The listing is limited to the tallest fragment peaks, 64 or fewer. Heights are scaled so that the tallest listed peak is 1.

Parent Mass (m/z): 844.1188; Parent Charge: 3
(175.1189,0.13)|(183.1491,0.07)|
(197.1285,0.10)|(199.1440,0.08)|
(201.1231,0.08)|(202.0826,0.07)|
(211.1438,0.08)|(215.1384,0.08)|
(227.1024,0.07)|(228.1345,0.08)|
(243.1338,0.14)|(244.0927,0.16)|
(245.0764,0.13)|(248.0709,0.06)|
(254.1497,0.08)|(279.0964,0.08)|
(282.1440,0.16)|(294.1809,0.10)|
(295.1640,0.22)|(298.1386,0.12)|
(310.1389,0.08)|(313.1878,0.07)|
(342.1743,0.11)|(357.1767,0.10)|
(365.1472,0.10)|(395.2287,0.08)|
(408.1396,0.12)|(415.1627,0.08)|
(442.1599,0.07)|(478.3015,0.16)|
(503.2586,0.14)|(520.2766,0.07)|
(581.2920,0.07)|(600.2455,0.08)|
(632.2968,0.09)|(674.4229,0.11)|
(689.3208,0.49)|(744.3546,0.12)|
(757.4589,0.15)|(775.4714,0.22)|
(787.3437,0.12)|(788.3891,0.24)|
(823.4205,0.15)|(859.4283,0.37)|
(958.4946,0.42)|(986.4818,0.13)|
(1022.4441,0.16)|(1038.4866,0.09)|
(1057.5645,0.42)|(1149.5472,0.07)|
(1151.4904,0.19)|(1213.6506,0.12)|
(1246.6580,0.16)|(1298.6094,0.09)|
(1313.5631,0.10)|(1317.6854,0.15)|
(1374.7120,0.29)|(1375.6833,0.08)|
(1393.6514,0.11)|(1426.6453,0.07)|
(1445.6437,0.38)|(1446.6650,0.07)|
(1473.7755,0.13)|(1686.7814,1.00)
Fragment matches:
  175.1189 y1+ +R
  503.2586 y5+
  632.2968 y6+ +E
  689.3208 y7+ +G
  788.3891 y8+ +V
  859.4283 y9+ +A
  958.4946 y10+ +V
  1057.5645 y11+ +V
  1213.6506 y13+ +GV
  478.3015 b4+
  674.4229 b6+ +PV
  775.4714 b7+ +T
  1246.6580 b12+
  1317.6854 b13+ +A
  1374.7120 b14+ +G
  1473.7755 b15+ +V
  520.2766 y11-H2O++
  757.4589 b7-H2O+
  228.1345 internal AGV
  244.0927 internal GEG
  357.1767 internal AVGE
  395.2287 internal PVTP
  415.1627 internal PGME
Candidate: [Carbamidomethyl]-LPPLPVTPGMEGAGVVVAVGEGVGDR (about even)
Observed mass: 2529.335 Da

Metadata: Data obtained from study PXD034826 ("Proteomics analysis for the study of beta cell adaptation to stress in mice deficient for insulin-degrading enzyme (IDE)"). Sample from Mus musculus. Experimental condition: strain: NOD; material: pancreatic islets. Enzyme: trypsin. The instrument was timsTOF. These are deconvoluted peaks, so an ion of higher charge, the precursor included, can appear at its 1+ m/z.